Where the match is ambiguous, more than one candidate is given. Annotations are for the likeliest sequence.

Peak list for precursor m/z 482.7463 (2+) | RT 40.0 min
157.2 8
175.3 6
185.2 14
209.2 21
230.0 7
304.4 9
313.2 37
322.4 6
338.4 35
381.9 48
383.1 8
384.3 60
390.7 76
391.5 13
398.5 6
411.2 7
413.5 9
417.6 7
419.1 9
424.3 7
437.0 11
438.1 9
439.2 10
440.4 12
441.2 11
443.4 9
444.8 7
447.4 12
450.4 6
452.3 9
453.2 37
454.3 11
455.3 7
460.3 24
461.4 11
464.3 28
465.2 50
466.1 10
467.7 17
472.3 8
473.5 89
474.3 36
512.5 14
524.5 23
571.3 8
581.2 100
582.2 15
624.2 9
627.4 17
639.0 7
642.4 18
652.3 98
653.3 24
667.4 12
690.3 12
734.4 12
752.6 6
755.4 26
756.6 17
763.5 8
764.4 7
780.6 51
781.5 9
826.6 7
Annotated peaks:
175.3  y1
338.4  y2
453.2  y3
524.5  y4
581.2  y5
652.3  y6
780.6  y7
390.7  y7(2+)
447.4  y8(2+)
185.2  b2
313.2  b3
384.3  b4
512.5  b6
627.4  b7
763.5  y7-NH3
424.3  b5-NH3
473.5  prec-H2O(2+)
454.3  y3 isotope
582.2  y5 isotope
653.3  y6 isotope
781.5  y7 isotope
Candidates, best first: {"ALQAGADYR": "high, 99%"}
Formula: C41H65N13O14; Precursor error: +0.7 ppm; Cleavages seen: 8 of 8; From protein: Outer membrane protein beta-barrel domain-containing protein (MXAN_7317, Q1CVZ3); Organism: Myxococcus xanthus

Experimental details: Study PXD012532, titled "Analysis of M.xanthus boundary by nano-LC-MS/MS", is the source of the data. organism=Myxococcus xanthus DK 1622. Sample details: strain: DK1622; material: colony cells from interaction zone; medium: CTT agar (1.5%); pairing: wild type with wild type (non-boundary); genotype: wild type. Proteins were proteolysed with trypsin. Spectra from LTQ Orbitrap Velos, fragmentation method CID. MS2 resolution: low (0.5 m/z tolerance).